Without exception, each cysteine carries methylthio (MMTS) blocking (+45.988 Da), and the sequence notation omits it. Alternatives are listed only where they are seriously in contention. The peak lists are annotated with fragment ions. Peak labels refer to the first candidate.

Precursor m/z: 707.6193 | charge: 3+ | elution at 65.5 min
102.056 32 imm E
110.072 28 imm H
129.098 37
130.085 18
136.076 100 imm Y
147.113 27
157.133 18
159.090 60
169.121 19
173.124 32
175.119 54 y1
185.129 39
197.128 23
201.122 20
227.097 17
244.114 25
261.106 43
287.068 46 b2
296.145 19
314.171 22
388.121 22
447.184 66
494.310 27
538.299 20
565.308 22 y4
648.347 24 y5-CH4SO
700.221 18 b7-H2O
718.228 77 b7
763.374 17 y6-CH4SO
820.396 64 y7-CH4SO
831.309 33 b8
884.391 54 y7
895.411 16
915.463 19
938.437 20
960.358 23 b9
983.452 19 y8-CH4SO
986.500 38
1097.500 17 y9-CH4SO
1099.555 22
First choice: CHTASGDIENYGDM[Oxidation]YQVR, probability 90%
PTMs: oxidation on M14 | Molecular formula: C86H129N25O32S3 | Precursor error: -1.7 ppm | Explained intensity: 48% | Cleavages seen: 7 of 17 | Precursor neutral mass: 2119.836 Da

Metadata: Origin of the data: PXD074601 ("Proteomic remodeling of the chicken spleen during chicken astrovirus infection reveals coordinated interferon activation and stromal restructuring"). The sample derives from Gallus gallus. Recorded for this sample: strain: specific-pathogen-free White Leghorn; material: spleen; time: 4 days post-infection. Cleaved with trypsin. Analysis was carried out on Q Exactive.